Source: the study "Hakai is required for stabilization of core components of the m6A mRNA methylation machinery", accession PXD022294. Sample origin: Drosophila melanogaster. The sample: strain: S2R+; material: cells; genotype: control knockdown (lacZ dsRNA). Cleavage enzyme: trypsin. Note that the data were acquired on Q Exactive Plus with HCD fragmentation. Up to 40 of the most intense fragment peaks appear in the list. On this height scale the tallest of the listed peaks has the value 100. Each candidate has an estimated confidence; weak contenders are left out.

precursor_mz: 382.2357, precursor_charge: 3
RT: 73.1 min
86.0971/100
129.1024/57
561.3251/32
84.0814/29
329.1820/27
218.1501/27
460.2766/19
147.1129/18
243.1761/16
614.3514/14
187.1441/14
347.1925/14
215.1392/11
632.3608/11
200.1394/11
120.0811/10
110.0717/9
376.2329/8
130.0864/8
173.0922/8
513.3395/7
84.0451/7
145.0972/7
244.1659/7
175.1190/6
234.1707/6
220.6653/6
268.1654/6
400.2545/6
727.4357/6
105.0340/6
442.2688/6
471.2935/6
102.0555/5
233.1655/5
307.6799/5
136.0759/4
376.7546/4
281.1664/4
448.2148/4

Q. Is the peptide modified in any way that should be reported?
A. No, nothing to report.

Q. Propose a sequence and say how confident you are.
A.
1. VKATIATLEAK [secure]

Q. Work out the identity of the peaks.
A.
mz,ion
84.0451,imm(E-H2O)
84.0814,imm(K-NH3)
86.0971,imm(L/I)
102.0555,imm(E)
129.1024,y1-H2O
130.0864,y1-NH3
145.0972,internal AT-CO
147.1129,y1
173.0922,internal AT
187.1441,internal TI-CO
200.1394,y2-H2O
215.1392,internal TI
218.1501,y2
281.1664,y5++
307.6799,y6-H2O++
329.1820,y3-H2O
347.1925,y3
376.2329,precursor-H2O+++
400.2545,b4
442.2688,y4-H2O
460.2766,y4
513.3395,b5
561.3251,y5
614.3514,y6-H2O
632.3608,y6
727.4357,y7-H2O

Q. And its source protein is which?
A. Myosin heavy chain, non-muscle (zip, Q99323), residues 1896 to 1906 (other genes whose proteins hold it: 1).

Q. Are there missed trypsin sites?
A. Total missed: 1 (after K2).